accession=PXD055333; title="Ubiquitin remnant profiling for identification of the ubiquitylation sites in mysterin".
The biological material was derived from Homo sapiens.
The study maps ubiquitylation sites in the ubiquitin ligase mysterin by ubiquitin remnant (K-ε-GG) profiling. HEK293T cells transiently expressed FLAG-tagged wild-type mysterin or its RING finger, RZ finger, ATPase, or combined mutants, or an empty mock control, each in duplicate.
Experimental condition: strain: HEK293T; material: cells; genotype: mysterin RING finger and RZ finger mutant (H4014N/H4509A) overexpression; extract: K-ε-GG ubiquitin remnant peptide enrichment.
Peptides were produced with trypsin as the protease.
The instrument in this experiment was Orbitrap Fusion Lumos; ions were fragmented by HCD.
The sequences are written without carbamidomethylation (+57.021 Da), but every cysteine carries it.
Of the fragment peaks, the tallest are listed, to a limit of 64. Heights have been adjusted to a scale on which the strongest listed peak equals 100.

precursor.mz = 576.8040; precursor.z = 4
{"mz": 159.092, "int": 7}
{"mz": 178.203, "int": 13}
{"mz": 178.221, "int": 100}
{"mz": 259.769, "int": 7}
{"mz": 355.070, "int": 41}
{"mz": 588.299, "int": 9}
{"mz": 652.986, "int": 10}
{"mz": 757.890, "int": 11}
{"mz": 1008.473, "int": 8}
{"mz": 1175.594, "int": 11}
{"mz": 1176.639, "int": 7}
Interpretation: VVK(gg)YWPEISSSHGFLVWR [60%]
Annotated peaks: 1175.59 y10, 588.30 y10 2+, 757.89 y13 2+ +PEI, 159.09 imm W